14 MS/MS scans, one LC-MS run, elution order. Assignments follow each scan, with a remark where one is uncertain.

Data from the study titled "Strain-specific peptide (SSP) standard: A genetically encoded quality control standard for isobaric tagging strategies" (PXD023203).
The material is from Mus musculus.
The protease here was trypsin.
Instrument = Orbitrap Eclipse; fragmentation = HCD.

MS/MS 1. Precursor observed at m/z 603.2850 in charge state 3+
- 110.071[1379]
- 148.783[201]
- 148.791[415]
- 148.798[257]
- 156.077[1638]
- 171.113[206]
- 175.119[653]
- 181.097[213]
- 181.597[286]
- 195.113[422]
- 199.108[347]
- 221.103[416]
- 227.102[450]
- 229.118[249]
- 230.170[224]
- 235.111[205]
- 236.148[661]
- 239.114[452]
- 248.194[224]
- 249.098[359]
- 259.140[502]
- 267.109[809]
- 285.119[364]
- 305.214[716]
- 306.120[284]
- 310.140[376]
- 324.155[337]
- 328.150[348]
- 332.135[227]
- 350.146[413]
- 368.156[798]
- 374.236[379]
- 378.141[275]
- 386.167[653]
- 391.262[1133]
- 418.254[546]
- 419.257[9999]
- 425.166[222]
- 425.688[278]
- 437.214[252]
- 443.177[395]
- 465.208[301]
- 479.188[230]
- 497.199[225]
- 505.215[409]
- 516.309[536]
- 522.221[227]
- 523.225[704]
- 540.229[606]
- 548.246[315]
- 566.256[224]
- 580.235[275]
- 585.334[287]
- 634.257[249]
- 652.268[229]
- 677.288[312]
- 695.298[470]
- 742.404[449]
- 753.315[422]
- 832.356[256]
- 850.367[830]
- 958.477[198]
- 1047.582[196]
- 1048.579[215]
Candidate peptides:
  [TMTpro]-NPPETDPTEHTEH	very strong
Formula: C70[13C]7H115N19[15N]2O29
Cleavages seen: 10 of 12
Precursor neutral mass: 1806.833 Da
Cleavage: one end was not made by the enzyme
Explained peaks: b1 (419.257) | y1 (156.077) | imm H (110.071) | a1 (391.262) | y7 (850.367) | y2-H2O (267.109) | y3-H2O (368.156) | whole tag (305.214) | y4 (523.225) | y3 (386.167) | int(PPETD) (540.229) | b2 (516.309) | y12++ (695.298) | int(HT) (239.114) | int(PE) (227.102) | b4 (742.404) | y6 (753.315) | int(PP) (195.113) | int(HT-H2O) (221.103) | y4-H2O (505.215) | int(PETD) (443.177) | int(PET-H2O) (310.140) | y2 (285.119) | int(PET) (328.150) | int(PT) (199.108) | int(PPE) (324.155) | int(PTEH) (465.208) | y7++ (425.688) | y7-H2O (832.356) | y5-H2O (634.257) | y5 (652.268) | int(EHTE) (497.199) | int(PTEHT) (566.256) | int(PT-H2O) (181.097) | int(PT-CO) (171.113) | b6 (958.477)

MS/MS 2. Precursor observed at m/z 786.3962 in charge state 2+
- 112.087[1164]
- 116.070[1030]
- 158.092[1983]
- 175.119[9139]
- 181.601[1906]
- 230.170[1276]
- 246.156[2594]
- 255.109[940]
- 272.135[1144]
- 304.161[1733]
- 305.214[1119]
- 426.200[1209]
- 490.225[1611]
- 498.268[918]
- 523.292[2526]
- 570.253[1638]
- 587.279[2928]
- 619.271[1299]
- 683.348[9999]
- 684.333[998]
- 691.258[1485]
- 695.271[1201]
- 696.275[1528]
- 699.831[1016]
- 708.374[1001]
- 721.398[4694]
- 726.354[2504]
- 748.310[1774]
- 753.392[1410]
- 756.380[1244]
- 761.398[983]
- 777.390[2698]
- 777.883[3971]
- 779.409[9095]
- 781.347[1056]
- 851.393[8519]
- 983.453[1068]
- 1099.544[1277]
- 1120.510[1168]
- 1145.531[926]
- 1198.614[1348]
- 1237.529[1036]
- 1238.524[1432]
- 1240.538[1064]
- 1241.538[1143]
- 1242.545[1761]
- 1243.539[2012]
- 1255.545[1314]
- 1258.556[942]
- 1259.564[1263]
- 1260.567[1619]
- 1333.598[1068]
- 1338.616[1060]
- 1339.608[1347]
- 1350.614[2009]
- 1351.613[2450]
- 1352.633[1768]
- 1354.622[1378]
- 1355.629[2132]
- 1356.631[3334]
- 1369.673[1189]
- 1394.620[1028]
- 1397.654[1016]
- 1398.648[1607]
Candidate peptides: none found
Precursor neutral mass: 1570.778 Da

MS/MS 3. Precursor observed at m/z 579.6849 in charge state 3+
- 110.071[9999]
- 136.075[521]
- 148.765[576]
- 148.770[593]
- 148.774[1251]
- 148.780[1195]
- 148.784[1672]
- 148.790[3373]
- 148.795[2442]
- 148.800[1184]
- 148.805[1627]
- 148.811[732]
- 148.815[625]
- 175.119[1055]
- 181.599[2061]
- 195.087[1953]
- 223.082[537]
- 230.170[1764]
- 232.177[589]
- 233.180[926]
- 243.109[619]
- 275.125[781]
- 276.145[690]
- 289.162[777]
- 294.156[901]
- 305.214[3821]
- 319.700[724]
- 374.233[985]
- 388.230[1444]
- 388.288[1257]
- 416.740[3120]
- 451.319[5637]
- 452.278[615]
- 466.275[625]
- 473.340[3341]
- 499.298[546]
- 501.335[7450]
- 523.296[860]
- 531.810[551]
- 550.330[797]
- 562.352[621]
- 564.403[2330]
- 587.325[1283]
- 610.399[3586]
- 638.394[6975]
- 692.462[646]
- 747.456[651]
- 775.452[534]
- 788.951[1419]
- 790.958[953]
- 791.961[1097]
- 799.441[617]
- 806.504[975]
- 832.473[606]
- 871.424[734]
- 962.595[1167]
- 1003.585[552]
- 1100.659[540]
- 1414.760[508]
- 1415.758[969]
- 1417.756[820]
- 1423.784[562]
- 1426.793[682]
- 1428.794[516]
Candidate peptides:
  [TMTpro]-PVHHGVNQLK[TMTpro]	very strong
Formula: C66[13C]14H131N19[15N]4O19
Cleavages seen: 8 of 9
Precursor neutral mass: 1736.033 Da
Explained peaks: imm H (110.071) | b2 (501.335) | b3 (638.394) | y1 (451.319) | whole tag (305.214) | a3 (610.399) | a2 (473.340) | b5++ (416.740) | y2 (564.403) | int(HG) (195.087) | b4++ (388.230) | b8++ (587.325) | y6 (962.595) | y4 (806.504) | int(HGV) (294.156) | b7++ (523.296) | y7++ (550.330) | int(HH) (275.125) | b3++ (319.700) | a4 (747.456) | y3 (692.462) | b6++ (466.275) | int(NQ) (243.109) | b5 (832.473) | b4 (775.452)

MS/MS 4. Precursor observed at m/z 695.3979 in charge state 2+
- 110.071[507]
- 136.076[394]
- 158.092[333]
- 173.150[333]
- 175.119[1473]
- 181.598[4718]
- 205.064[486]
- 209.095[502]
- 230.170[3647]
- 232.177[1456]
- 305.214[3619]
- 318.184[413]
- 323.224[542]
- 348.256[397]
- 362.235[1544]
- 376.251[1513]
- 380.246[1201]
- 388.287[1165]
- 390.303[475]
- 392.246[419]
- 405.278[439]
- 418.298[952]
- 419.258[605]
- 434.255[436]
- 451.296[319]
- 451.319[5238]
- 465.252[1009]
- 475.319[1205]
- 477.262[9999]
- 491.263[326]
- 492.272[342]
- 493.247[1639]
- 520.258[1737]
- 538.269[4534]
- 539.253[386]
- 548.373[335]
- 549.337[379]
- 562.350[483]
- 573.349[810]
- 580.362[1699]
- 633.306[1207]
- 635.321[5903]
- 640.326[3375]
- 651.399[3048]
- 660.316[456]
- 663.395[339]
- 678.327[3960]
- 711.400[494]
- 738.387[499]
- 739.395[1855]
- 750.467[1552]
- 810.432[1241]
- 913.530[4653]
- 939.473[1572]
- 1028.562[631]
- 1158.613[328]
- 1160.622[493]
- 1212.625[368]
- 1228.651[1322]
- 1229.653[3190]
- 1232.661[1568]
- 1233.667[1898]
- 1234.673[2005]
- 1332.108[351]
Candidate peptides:
  [TMTpro]-GN[Deamidated]YVAEK[TMTpro]	very strong
Formula: C50[13C]14H102N10[15N]4O19
Cleavages seen: 6 of 6
Precursor neutral mass: 1388.781 Da
Explained peaks: b2 (477.262) | y1 (451.319) | y5 (913.530) | whole tag (305.214) | b3 (640.326) | y3 (651.399) | b4 (739.395) | y2 (580.362) | b6 (939.473) | y4 (750.467) | b1 (362.235) | b5 (810.432) | y6 (1028.562) | a4 (711.400) | y2-H2O (562.350) | imm Y (136.076)

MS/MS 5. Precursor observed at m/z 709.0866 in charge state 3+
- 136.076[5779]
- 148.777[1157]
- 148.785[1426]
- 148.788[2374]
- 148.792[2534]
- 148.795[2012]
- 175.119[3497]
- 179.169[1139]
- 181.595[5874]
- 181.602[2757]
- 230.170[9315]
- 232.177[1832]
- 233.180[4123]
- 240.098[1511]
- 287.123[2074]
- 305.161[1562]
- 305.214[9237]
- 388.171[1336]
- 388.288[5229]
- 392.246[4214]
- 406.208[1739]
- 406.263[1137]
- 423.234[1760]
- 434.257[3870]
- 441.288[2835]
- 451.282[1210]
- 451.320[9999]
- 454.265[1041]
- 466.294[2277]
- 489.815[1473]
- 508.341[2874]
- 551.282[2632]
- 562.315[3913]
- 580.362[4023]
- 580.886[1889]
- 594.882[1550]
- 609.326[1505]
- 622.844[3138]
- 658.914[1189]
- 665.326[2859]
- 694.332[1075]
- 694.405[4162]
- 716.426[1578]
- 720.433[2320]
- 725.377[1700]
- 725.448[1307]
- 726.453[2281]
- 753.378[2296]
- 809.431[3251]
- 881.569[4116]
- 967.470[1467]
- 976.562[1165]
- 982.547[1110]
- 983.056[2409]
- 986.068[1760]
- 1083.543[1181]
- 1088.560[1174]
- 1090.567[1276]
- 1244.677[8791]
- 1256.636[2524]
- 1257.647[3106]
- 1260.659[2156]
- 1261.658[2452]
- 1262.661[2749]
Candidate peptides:
  [TMTpro]-SGK[TMTpro]PPLQN[Deamidated]NEK[TMTpro]	very strong
Formula: C75[13C]21H160N18[15N]6O28
Cleavages seen: 8 of 10
Precursor neutral mass: 2124.238 Da
Explained peaks: y1 (451.320) | whole tag (305.214) | y8 (1244.677) | b1 (392.246) | y3 (694.405) | b3 (881.569) | y2 (580.362) | y4 (809.431) | y8++ (622.844) | int(PPLQN[Deamidated]N) (665.326) | b3++ (441.288) | int(PPLQN[Deamidated]) (551.282) | b8++ (716.426) | b6++ (594.882) | b4++ (489.815) | b7++ (658.914)

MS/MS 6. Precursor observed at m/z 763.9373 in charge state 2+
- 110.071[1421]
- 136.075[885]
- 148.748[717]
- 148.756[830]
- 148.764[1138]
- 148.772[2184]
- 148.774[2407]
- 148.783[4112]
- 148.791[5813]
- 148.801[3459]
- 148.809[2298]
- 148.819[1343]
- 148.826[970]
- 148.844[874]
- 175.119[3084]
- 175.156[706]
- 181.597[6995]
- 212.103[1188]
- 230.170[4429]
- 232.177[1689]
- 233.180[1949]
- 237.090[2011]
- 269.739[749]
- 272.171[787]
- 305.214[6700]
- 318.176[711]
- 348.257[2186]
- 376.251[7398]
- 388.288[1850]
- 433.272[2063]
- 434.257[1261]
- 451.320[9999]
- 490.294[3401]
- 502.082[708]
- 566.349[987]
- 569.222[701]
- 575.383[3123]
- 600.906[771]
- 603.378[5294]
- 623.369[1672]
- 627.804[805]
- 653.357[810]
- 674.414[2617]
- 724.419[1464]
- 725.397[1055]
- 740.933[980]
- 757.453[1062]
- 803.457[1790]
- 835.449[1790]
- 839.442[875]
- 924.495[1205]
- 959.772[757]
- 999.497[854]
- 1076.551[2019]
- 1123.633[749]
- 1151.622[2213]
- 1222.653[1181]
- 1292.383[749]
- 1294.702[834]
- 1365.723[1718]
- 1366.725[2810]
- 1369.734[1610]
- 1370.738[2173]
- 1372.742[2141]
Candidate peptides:
  [TMTpro]-AGGLAT[Formyl]TGDK[TMTpro]	strong
Formula: C53[13C]14H113N13[15N]4O22
Cleavages seen: 9 of 9
Precursor neutral mass: 1525.860 Da
Explained peaks: y1 (451.320) | b1 (376.251) | whole tag (305.214) | b4 (603.378) | b3 (490.294) | a4 (575.383) | b5 (674.414) | y9 (1151.622) | a1 (348.257) | b2 (433.272) | b9 (1076.551) | b6 (803.457) | y5-H2O (835.449) | y3 (623.369) | y4 (724.419) | y6 (924.495) | y2 (566.349)

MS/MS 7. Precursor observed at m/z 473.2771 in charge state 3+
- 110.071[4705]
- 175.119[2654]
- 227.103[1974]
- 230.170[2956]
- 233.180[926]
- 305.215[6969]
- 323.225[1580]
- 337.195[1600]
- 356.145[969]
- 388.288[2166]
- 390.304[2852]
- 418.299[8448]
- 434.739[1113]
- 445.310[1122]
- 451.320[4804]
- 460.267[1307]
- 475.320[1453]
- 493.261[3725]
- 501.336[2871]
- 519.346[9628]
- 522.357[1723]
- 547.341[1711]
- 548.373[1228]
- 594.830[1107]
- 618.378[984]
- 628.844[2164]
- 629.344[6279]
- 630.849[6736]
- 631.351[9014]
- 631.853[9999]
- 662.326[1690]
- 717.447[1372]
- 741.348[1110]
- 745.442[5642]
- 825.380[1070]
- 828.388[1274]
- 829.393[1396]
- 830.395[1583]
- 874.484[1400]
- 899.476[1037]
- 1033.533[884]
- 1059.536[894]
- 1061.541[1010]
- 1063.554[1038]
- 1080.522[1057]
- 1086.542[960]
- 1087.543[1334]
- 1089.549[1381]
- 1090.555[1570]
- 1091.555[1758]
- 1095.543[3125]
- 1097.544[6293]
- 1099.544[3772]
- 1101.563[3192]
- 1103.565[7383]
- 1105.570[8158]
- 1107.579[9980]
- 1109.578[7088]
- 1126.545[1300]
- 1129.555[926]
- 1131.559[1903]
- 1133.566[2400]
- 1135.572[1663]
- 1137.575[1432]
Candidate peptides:
  [TMTpro]-ITPEEAK[TMTpro] plus a sodium ion in place of a proton (+21.982 Da), site not determined	strong
Precursor neutral mass: 1416.809 Da
Explained peaks: b2 (519.346) | b1 (418.299) | whole tag (305.215) | b4 (745.442) | y1 (451.320) | b2-H2O (501.336) | a1 (390.304) | y2 (522.357) | y3++ (337.195) | a4 (717.447) | y5 (899.476)

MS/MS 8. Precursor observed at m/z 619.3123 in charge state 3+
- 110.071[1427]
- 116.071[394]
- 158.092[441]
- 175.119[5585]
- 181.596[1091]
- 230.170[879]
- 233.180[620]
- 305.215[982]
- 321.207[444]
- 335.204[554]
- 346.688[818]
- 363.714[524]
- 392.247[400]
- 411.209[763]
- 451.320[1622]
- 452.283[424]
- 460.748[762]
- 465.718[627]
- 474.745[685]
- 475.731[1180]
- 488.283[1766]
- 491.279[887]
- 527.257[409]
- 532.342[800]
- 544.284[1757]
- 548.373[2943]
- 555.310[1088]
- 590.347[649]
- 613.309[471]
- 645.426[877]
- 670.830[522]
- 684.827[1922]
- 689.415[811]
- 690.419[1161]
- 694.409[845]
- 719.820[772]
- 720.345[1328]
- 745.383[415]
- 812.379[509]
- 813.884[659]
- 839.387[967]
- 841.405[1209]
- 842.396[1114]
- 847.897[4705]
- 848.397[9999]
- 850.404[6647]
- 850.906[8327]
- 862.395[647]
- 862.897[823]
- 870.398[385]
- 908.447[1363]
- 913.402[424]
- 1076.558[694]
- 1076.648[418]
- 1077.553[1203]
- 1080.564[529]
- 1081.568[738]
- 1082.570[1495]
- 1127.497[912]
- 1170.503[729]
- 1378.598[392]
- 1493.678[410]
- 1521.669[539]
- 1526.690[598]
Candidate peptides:
  [TMTpro]-IGGHGAEYGAEALER with a sodium ion in place of a proton (+21.982 Da); the site is not settled	strong
Precursor neutral mass: 1854.915 Da
Explained peaks: y1 (175.119) | b11++ (684.827) | y4 (488.283) | imm H (110.071) | y8 (908.447) | b12++ (720.345) | b14++ (841.405) | whole tag (305.215) | b3 (532.342) | y14++ (719.820) | y11-NH3 (1170.503) | b7++ (474.745) | b4++ (335.204) | b5++ (363.714) | precursor-H2O+++ (613.309) | y1-NH3 (158.092) | y7 (745.383)

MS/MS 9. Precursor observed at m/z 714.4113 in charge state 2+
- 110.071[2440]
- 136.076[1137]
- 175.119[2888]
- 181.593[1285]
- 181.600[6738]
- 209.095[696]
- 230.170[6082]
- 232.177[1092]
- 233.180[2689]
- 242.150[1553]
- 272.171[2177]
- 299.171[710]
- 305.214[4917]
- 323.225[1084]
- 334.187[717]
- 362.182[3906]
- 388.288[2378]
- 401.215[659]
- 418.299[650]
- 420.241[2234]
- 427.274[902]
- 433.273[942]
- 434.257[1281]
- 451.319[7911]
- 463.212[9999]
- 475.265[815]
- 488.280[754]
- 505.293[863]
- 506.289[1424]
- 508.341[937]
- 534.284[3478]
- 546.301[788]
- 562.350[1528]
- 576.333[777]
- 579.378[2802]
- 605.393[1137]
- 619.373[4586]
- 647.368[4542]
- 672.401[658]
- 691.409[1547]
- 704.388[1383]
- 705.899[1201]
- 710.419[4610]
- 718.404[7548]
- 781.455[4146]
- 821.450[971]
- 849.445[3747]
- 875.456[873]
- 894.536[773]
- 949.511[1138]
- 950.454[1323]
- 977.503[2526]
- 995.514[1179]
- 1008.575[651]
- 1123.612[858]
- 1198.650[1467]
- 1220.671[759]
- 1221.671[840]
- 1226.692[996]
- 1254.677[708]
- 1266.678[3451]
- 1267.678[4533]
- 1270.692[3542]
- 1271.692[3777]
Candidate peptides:
  [TMTpro]-S[Formyl]NIAMQK[TMTpro]	strong
Formula: C49[13C]14H108N12[15N]4O18S
Cleavages seen: 6 of 6
Precursor neutral mass: 1426.808 Da
Explained peaks: y1 (451.319) | b4 (718.404) | whole tag (305.214) | y3 (710.419) | a3 (619.373) | b3 (647.368) | y4 (781.455) | b5 (849.445) | b2 (534.284) | y2 (579.378) | b6 (977.503) | b1 (420.241) | y2-NH3 (562.350) | a2 (506.289) | precursor-NH3++ (705.899) | a6 (949.511) | a5 (821.450) | y5 (894.536) | int(NIA) (299.171) | y6 (1008.575)

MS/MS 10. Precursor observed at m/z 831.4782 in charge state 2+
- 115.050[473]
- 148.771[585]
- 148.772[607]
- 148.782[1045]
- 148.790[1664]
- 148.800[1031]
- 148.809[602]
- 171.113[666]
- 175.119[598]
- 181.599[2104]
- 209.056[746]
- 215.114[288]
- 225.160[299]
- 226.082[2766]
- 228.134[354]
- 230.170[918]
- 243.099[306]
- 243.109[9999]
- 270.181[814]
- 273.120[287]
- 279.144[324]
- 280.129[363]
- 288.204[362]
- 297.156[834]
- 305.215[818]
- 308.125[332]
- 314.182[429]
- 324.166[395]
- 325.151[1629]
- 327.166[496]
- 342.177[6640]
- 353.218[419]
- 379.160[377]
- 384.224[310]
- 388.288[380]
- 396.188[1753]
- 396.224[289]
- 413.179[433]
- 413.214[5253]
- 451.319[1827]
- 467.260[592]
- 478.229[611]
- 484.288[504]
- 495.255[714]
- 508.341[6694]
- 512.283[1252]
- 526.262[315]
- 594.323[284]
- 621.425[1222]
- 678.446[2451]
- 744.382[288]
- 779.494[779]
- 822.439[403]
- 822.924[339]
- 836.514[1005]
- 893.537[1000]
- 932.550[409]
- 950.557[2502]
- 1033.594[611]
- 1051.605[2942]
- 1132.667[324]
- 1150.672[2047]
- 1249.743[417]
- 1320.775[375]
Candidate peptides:
  NQVAVVTGGGTGIGK[TMTpro]	very strong
Formula: C65[13C]7H125N19[15N]2O23
Cleavages seen: 13 of 14
Precursor neutral mass: 1660.942 Da
Explained peaks: b2 (243.109) | y2 (508.341) | b3 (342.177) | b4 (413.214) | y9 (1051.605) | b2-NH3 (226.082) | y8 (950.557) | y4 (678.446) | y10 (1150.672) | y1 (451.319) | b4-NH3 (396.188) | b3-NH3 (325.151) | b5 (512.283) | y3 (621.425) | y6 (836.514) | y7 (893.537) | whole tag (305.215) | int(VAV) (270.181) | y5 (779.494) | b5-NH3 (495.255) | int(VA) (171.113) | y9-H2O (1033.594) | a5 (484.288) | int(GG) (115.050) | a3 (314.182) | y11 (1249.743) | y8-H2O (932.550) | b3-H2O (324.166) | y12 (1320.775) | int(QV) (228.134) | y10-H2O (1132.667) | a2 (215.114) | int(TGGG) (273.120) | b6-NH3 (594.323)

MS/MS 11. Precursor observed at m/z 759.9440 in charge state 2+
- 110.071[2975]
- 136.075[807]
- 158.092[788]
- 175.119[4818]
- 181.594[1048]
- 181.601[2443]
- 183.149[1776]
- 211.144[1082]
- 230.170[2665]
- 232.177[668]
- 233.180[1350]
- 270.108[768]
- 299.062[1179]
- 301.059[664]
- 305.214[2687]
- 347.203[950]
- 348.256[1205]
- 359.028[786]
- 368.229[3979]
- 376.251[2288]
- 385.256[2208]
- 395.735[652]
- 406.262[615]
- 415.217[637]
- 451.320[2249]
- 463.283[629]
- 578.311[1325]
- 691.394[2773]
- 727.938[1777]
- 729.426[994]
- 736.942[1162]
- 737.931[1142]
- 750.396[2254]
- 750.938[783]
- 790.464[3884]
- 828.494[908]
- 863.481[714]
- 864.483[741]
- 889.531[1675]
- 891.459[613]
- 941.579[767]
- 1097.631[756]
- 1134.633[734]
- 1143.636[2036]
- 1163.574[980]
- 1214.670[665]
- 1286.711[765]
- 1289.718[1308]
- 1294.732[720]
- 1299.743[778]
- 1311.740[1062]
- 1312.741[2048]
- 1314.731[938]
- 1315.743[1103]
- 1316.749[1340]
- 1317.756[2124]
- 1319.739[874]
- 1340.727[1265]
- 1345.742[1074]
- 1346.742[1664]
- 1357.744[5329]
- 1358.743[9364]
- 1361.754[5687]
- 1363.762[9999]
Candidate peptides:
  [TMTpro]-ASS[Formyl]IVVSGTPIR	strong
Formula: C60[13C]7H116N16[15N]2O21
Cleavages seen: 8 of 11
Precursor neutral mass: 1517.873 Da
Explained peaks: y1 (175.119) | y3-NH3 (368.229) | b5 (790.464) | b4 (691.394) | whole tag (305.214) | b1 (376.251) | y3 (385.256) | y11 (1143.636) | b6 (889.531) | b3 (578.311) | a1 (348.256) | y7 (729.426) | y8 (828.494) | y1-NH3 (158.092) | precursor-H2O++ (750.938) | y9 (941.579) | b9 (1134.633) | int(SS[Formyl]IV) (415.217) | b2 (463.283)

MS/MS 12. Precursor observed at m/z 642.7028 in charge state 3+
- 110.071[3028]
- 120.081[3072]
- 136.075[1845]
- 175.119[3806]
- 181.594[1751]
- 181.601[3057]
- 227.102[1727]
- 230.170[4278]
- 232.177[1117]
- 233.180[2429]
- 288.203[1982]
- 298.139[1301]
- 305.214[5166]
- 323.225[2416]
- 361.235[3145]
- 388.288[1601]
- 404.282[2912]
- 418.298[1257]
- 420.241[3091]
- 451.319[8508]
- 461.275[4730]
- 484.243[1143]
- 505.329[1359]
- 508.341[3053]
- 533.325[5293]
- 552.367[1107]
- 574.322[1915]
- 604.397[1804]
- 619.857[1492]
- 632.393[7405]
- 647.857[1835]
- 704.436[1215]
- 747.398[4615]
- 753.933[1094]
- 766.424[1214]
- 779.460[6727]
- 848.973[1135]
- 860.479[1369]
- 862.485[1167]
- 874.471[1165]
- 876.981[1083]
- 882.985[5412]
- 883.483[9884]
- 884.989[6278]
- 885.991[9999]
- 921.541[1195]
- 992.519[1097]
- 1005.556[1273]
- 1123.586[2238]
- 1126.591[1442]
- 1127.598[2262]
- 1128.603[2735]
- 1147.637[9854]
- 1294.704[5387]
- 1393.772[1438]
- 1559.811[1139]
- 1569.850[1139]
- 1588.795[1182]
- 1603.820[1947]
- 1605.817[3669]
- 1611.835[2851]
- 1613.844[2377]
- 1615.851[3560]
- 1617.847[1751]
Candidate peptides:
  [TMTpro]-S[Formyl]LVFPEAENRK[TMTpro]	strong
Formula: C74[13C]14H142N18[15N]4O25
Cleavages seen: 7 of 10
Precursor neutral mass: 1925.087 Da
Explained peaks: y7 (1147.637) | y1 (451.319) | b3 (632.393) | b4 (779.460) | y8 (1294.704) | b2 (533.325) | whole tag (305.214) | y5++ (461.275) | y3++ (361.235) | b1 (420.241) | imm F (120.081) | y7++ (574.322) | y8++ (647.857) | a3 (604.397) | y9 (1393.772) | a2 (505.329) | int(PEA) (298.139) | b6 (1005.556) | y3-NH3 (704.436) | y5 (921.541) | y10++ (753.933)

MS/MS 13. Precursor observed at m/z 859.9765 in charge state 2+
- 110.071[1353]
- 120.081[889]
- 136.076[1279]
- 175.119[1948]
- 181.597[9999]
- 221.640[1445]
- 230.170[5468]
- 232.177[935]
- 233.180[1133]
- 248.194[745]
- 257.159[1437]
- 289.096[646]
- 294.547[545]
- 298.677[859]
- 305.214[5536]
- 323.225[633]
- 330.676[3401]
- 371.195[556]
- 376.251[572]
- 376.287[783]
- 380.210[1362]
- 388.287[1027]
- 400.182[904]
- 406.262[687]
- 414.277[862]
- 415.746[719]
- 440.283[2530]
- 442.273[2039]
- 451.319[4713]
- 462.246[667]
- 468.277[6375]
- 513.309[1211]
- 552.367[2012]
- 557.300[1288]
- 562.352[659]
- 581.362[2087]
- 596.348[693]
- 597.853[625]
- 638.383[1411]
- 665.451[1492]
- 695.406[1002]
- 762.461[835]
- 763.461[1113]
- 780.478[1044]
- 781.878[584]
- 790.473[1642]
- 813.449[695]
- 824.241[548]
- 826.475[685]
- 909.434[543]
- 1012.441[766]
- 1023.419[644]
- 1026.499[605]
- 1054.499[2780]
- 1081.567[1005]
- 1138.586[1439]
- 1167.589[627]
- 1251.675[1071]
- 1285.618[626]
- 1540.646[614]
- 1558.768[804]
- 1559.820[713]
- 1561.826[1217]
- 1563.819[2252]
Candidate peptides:
  [TMTpro]-YLGGT[Formyl]DDLTK[TMTpro]	strong
Formula: C64[13C]14H125N13[15N]4O25
Cleavages seen: 8 of 9
Precursor neutral mass: 1717.938 Da
Explained peaks: b1 (468.277) | whole tag (305.214) | y1 (451.319) | b7 (1054.499) | a1 (440.283) | b2 (581.362) | y2 (552.367) | y3 (665.451) | y8 (1138.586) | b3 (638.383) | imm Y (136.076) | y9 (1251.675) | y4 (780.478) | y7 (1081.567) | b4 (695.406) | y4-H2O (762.461) | b8 (1167.589) | a7 (1026.499)

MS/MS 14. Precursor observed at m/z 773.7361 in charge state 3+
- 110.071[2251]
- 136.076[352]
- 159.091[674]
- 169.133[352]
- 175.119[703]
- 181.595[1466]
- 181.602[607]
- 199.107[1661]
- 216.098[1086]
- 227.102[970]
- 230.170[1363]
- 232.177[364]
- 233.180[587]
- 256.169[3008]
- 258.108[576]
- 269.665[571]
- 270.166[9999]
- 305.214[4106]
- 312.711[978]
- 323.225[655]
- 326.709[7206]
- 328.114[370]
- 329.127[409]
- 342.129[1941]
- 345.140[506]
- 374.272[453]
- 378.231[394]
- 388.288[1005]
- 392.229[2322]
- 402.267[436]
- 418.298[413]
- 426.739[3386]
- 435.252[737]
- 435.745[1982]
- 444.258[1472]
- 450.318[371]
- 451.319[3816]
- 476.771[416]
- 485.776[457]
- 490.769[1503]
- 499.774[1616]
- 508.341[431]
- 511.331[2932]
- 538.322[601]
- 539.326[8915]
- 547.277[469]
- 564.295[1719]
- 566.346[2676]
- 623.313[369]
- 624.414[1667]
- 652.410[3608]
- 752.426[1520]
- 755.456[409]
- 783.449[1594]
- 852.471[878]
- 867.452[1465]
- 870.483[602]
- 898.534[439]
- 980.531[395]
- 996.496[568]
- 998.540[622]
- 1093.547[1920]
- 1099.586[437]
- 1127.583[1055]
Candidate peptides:
  [TMTpro]-PHLMSQEVPEDWDK[TMTpro]	very strong
Formula: C91[13C]14H161N21[15N]4O31S
Cleavages seen: 13 of 13
Precursor neutral mass: 2318.186 Da
Explained peaks: b2++ (270.166) | b2 (539.326) | b3++ (326.709) | whole tag (305.214) | y1 (451.319) | b3 (652.410) | b5-H2O++ (426.739) | a2 (511.331) | y2 (566.346) | b4++ (392.229) | imm H (110.071) | b5++ (435.745) | int(PED) (342.129) | y6 (1093.547) | b7++ (564.295) | a3 (624.414) | int(PE-CO) (199.107) | b6++ (499.774) | b4 (783.449) | y3 (752.426) | b6-H2O++ (490.769) | y4 (867.452) | int(SQ) (216.098) | b7 (1127.583) | int(PE) (227.102) | b5-H2O (852.471) | imm W (159.091) | b6 (998.540) | b5 (870.483) | int(QE) (258.108) | y5 (996.496) | int(SQE) (345.140) | y6++ (547.277) | a1 (374.272) | a7 (1099.586) | b1 (402.267) | a4 (755.456) | b6-H2O (980.531)